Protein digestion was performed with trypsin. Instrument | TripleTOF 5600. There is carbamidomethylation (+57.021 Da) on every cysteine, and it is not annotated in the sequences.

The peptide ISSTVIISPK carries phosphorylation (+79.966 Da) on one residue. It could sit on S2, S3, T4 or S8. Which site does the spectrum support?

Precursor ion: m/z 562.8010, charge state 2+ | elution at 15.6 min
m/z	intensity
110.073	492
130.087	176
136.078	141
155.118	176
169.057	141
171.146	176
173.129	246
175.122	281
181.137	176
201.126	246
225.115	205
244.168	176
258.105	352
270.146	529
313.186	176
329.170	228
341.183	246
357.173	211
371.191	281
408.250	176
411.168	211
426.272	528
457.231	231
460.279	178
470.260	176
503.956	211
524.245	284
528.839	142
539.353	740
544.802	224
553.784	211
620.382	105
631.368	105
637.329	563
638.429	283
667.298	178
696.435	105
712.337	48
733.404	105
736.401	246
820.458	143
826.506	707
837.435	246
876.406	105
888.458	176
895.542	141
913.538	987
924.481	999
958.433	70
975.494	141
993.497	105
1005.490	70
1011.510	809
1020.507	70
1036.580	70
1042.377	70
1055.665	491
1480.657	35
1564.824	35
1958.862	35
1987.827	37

The signal assigned to y4 at 524.245, y5 at 637.329 and y6 at 736.401 is compatible with S8 and not with T4. The ions y4 at 524.245, y5 at 637.329 and y6 at 736.401 fit S8 and not S3. The fragment evidence, y4 at 524.245, y5 at 637.329 and y8 at 924.481, agrees with S8 but not with S2. ISSTVIIS(+79.97)PK, with S8 as the site.

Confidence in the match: very high, 99%
Peak labels:
  130.087 y1-NH3
  173.129 a2
  201.126 b2
  244.168 y2
  270.146 b3-H2O
  313.186 y3-H3PO4
  371.191 b4-H2O
  411.168 y3
  426.272 y4-H3PO4
  470.260 b5-H2O
  524.245 y4
  539.353 y5-H3PO4
  637.329 y5
  638.429 y6-H3PO4
  696.435 b7-H2O
  736.401 y6
  826.506 y8-H3PO4
  837.435 y7
  913.538 y9-H3PO4
  924.481 y8
  993.497 y9-H2O
  1011.510 y9